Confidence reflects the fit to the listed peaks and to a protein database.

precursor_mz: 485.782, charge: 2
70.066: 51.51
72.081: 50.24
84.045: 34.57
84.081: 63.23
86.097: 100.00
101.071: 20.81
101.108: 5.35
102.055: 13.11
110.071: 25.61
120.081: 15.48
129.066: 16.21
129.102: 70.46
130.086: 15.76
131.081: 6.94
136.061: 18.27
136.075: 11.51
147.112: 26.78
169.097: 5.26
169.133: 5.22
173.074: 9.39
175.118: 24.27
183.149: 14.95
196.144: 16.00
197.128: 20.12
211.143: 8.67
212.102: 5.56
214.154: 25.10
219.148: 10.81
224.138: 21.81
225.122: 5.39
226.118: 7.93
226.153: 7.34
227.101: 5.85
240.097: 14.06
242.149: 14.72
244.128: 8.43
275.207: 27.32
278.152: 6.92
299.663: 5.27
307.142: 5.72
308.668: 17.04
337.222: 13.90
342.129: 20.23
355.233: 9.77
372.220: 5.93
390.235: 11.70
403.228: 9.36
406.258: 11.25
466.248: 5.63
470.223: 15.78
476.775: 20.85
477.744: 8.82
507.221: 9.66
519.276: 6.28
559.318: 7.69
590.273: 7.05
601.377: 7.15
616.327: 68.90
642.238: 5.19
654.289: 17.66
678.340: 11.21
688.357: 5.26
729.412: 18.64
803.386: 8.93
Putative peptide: QLLPEDKK, probability 0.99
Elemental formula: C43H75N11O14
Calculated mass: 969.5495 Da
Matched intensity: 66%
Bond coverage: 6 of 7
Precursor neutral mass: 969.549 Da
What each peak is: immonium L/I at 86.097, y(1)-H2O at 129.102, y(5) at 616.327, immonium K-NH3 at 84.081, immonium P at 70.066, immonium E-H2O at 84.045, y(2) at 275.207, y(1) at 147.112, a(2) at 214.154, b(2)-H2O at 224.138, prec-H2O^2 at 476.775, a(1) at 101.071, internal PED at 342.129, y(6) at 729.412, y(5)^2 at 308.668, internal PEDK at 470.223, y(1)-NH3 at 130.086, internal LP-CO at 183.149, b(2) at 242.149, b(3)-H2O at 337.222, immonium E at 102.055, y(3) at 390.235, b(6)-H2O at 678.340, b(3) at 355.233, internal LP at 211.143, internal DK at 244.128, y(4) at 519.276, y(3)-H2O at 372.220, internal PE at 227.101, b(2)-NH3 at 225.122, immonium K at 101.108, y(5)-H2O^2 at 299.663

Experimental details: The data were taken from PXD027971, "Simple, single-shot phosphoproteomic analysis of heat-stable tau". The study's record names Macaca mulatta and Rattus norvegicus. Sample conditions: material: dorsolateral prefrontal cortex; time: 25.3 years of age; age group: aged; extract: heat-stable fraction, total lysate (unenriched). Digestion of the proteins employed trypsin. The instrument in this experiment was Q Exactive.